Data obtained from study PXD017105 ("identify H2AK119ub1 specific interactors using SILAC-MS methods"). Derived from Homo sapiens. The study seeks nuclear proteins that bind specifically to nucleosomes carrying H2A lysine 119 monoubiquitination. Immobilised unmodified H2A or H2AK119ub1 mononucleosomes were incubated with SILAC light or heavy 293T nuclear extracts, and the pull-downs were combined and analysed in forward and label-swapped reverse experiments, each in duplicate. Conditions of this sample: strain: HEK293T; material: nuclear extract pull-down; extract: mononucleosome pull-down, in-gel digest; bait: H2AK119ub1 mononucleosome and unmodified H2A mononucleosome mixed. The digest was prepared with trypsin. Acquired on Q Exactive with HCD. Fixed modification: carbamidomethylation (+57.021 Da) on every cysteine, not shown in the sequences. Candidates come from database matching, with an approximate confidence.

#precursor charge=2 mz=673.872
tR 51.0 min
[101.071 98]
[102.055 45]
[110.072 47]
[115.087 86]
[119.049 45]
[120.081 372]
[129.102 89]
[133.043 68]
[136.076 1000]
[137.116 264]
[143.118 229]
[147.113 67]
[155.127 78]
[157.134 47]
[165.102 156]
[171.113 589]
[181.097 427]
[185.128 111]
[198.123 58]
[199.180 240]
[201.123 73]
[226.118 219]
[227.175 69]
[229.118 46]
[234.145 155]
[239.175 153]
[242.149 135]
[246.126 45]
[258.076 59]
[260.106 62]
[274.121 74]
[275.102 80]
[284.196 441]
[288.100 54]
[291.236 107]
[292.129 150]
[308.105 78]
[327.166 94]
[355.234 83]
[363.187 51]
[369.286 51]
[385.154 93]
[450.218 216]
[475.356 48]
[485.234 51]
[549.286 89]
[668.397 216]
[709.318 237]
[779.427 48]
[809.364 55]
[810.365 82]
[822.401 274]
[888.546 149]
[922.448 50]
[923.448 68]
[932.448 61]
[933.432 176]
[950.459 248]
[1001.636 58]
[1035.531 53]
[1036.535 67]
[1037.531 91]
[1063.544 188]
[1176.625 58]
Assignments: 147.11 is y1+ | 234.15 is y2+ | 363.19 is y3+ | 450.22 is y4+ | 549.29 is y5+ | 709.32 is y6+ | 822.40 is y7+ | 950.46 is y8+ | 1063.54 is y9+ | 1176.63 is y10+ | 171.11 is b2+ | 284.20 is b3+ | 129.10 is y1-H2O+ | 932.45 is y8-H2O+ | 933.43 is y8-NH3+ | 143.12 is a2+ | 355.23 is internal LIQ | 101.07 is imm. Q | 102.06 is imm. E | 133.04 is imm. C(cam)
Likeliest peptide: VALIQLCVSESK
Probability: 0.99
Alternatives: none
Mods: only the fixed ones | Matched intensity: 38% | Cleavages seen: 10 of 11 | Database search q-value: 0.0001 | Protein: Bifunctional 3'-5' exonuclease/ATP-dependent helicase WRN (WRN, Q14191) | Organism: Homo sapiens | Observed mass: 1345.729 Da